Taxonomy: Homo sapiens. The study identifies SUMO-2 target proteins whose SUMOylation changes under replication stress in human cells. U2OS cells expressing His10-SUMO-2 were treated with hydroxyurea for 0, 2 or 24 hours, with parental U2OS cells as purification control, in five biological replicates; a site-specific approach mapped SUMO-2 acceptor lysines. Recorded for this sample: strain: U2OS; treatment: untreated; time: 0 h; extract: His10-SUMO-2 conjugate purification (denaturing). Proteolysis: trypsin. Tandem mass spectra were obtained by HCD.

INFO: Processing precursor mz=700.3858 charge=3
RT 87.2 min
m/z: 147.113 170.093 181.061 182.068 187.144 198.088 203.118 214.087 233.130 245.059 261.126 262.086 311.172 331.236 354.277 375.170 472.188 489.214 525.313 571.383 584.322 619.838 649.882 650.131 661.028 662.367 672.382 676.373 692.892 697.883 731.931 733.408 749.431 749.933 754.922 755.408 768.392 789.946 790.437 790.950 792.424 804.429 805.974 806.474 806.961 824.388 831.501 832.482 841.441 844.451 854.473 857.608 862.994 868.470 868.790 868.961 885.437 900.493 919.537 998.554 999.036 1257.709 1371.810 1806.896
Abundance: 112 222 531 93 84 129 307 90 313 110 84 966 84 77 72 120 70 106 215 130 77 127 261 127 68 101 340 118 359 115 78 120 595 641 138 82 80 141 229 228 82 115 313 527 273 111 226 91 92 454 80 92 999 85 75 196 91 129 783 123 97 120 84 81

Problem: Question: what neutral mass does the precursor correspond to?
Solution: Neutral mass = 3 × (m/z − 1.00728) = 2098.136 Da.

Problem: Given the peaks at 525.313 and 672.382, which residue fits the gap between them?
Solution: The match is phenylalanine (F): gap 147.069, residue mass 147.068.

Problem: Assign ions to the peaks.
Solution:
y15(2+)	862.99
b2	262.09
y16(2+)	919.54
y13(2+) iso1	749.93
y13(2+)	749.43
y14(2+) iso1	806.47
y12(2+)	692.89
y6	672.38
int M(ox)I-CO	233.13
y14(2+)	805.97
y5	525.31
b2-CH4SO	198.09
y8	900.49
b3	375.17
y1	147.11
b2-NH3	245.06
b4	489.21
y17(3+)	662.37
int M(ox)I	261.13
b3-CH4SO	311.17
y15-NH3(2+)	854.47
y3	331.24
b4-NH3	472.19

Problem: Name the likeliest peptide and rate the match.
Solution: NM(ox)INIISRLQEVFGHAIK
Chance of being right: 99%